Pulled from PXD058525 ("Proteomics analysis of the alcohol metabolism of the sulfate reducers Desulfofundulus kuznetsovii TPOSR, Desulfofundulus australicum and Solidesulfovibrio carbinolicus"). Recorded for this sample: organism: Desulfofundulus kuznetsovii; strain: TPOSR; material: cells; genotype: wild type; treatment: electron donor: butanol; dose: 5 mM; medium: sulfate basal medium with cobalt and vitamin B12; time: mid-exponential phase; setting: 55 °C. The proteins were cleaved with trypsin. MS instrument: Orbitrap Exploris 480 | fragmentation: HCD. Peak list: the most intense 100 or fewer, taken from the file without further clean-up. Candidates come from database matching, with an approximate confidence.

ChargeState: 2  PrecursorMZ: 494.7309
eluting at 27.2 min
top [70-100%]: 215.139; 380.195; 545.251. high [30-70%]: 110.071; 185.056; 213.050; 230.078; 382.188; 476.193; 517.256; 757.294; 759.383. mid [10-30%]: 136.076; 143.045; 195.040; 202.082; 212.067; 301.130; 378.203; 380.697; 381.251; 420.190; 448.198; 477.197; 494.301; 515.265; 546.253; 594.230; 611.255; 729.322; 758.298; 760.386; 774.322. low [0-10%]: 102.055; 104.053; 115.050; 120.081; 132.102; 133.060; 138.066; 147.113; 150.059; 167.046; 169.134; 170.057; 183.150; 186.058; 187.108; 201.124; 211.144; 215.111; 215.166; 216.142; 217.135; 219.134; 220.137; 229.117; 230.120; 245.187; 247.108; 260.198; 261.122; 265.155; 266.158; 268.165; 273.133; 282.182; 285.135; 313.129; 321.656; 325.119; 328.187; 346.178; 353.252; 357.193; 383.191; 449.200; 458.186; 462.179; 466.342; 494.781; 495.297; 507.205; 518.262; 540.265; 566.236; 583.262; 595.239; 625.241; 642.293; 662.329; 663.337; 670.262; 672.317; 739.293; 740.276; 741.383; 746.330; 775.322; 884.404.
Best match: DNPFHYPV
Confidence in the match: almost certain
PTMs: none
Chemical formula: C47H61N11O13
Mass error: +2.2 ppm
Intensity explained: 62%
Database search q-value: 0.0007
Measured neutral mass: 987.447 Da
Interpreted peaks: 545.25: int(PFHY), 215.14: y(2)+, 380.20: y(6)++, 382.19: int(PFH), 230.08: b(2)+, 759.38: y(6)+, 757.29: b(6)-NH3+, 110.07: immonium H, 213.05: b(2)-NH3+, 380.70: y(6)++ isotope, 202.08: a(2)+, 301.13: int(HY), 594.23: b(5)-NH3+, 546.25: int(PFHY) isotope, 378.20: y(3)+, 212.07: b(2)-H2O+, 448.20: int(FHY), 774.32: b(6)+, 760.39: y(6)+ isotope, 515.27: y(4)+, 611.26: b(5)+, 758.30: b(6)-NH3+ isotope, 136.08: immonium Y, 273.13: int(HY-CO), 383.19: int(PFH) isotope, 662.33: y(5)+, 120.08: immonium F, 285.14: int(FH), 583.26: a(5)+, 216.14: y(2)+ isotope, 746.33: a(6)+, 595.24: b(5)-NH3+ isotope, 775.32: b(6)+ isotope, 449.20: int(FHY) isotope, 261.12: int(YP), 663.34: y(5)+ isotope